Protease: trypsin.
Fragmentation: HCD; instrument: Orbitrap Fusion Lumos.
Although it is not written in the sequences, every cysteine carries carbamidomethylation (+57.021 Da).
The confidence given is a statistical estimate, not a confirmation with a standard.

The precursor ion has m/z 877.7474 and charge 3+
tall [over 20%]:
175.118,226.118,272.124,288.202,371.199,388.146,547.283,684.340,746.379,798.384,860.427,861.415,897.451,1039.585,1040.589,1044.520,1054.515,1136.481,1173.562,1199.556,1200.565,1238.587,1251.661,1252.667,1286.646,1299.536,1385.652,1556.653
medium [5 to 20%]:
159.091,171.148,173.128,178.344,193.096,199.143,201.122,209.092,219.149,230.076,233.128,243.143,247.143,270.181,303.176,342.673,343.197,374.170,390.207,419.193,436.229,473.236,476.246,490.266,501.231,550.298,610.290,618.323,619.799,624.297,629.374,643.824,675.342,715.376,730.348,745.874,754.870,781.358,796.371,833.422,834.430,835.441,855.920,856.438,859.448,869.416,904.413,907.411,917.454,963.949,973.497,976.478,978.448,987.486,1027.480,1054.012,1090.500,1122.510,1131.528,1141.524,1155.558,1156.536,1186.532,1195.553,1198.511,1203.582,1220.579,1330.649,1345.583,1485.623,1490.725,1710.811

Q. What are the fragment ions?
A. 175.118 (y1+ +R); 476.246 (y4+ +TAE); 547.283 (y5+ +A); 684.340 (y6+ +H); 342.673 (y6++); 798.384 (y7+ +N); 897.451 (y8+ +V); 1044.520 (y9+ +F); 1173.562 (y10+ +E); 1286.646 (y11+ +I); 643.824 (y11++); 1490.725 (y13+ +GF); 745.874 (y13++); 1710.811 (y15+ +GY); 855.920 (y15++); 963.949 (y17++ +SE); 243.143 (b2+ +NK); 371.199 (b3+ +Q); 1198.511 (b11+); 1345.583 (b12+ +F); 781.358 (y7-NH3+); 1027.480 (y9-NH3+); 1155.558 (y10-H2O+); 1156.536 (y10-NH3+); 1122.510 (y20-NH3++); 1186.532 (y21-NH3++); 226.118 (b2-NH3+)

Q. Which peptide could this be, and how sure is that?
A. NKQNGYSEGYGFIEFVNHATAER
P(correct): 99%

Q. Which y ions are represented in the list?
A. y1, y4, y5, y6, y7, y8, y9, y10, y11, y13, y15 and y17.

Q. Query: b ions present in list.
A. b2, b3, b11 and b12.

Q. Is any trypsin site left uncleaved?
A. The missed-cleavage count is 1, with no cut after K2.

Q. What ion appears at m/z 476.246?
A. Ion y4+ is the peak at m/z 476.246: the last 4 residues (TAER), charge 1+.